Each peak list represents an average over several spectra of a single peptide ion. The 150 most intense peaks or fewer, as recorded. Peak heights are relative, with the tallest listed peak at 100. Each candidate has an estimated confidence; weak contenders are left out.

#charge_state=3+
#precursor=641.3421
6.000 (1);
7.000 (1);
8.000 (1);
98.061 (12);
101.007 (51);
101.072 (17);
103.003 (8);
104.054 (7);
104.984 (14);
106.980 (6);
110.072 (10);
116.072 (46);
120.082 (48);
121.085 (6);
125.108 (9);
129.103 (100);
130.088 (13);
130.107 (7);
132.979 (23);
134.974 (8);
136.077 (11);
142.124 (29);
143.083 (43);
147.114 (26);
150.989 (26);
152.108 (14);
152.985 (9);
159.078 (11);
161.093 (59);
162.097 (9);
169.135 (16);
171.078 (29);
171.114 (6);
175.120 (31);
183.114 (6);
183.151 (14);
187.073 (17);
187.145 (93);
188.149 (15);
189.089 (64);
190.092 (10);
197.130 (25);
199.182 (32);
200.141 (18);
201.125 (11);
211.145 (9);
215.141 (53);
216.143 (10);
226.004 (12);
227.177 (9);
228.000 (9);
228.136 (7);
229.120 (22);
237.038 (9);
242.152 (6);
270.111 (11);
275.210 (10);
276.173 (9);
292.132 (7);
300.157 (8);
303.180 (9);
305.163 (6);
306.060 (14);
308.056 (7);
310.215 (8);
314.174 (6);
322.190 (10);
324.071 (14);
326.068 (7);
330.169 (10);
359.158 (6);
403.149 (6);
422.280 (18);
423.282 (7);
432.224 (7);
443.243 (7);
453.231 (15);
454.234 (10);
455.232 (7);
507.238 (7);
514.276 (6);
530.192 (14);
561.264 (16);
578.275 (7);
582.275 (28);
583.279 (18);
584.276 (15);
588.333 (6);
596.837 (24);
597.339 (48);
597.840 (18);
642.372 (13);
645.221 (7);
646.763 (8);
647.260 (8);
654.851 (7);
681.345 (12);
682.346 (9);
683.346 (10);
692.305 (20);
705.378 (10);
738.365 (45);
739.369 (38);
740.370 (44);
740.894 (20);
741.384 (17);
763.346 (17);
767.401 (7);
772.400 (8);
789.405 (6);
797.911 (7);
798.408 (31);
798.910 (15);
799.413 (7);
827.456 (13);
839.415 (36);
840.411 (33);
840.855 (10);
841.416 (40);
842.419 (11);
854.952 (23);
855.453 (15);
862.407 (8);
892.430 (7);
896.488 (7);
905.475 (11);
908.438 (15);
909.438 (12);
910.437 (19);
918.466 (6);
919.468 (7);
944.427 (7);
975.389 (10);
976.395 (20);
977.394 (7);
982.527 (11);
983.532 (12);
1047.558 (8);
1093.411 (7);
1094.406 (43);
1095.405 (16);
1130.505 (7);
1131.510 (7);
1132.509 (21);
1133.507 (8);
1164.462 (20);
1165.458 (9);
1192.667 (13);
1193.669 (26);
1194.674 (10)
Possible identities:
1. LTLDATDPLSKETDFKK [confident, 99%]
Modified residues: none; Monoisotopic mass: 1921.0044 Da; Bonds covered: 8 of 16; Protein's organism: Escherichia coli
Fragment ions: 120.082 immonium F; 121.085 immonium F 13C; 129.103 y1-H2O; 130.088 y1-NH3; 130.107 y1-H2O 13C; 147.114 y1; 187.145 a2; 188.149 a2 13C; 197.130 b2-H2O; 215.141 b2; 216.143 b2 13C; 275.210 y2; 300.157 LDA internal; 310.215 b3-H2O; 330.169 TLD internal; 403.149 DATD internal; 422.280 y3; 423.282 y3 13C; 596.837 y10²⁺; 767.401 y6; 797.911 y14²⁺; 982.527 y8; 983.532 y8 13C; 1192.667 y10

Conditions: Source species: Escherichia coli. These are HCD spectra.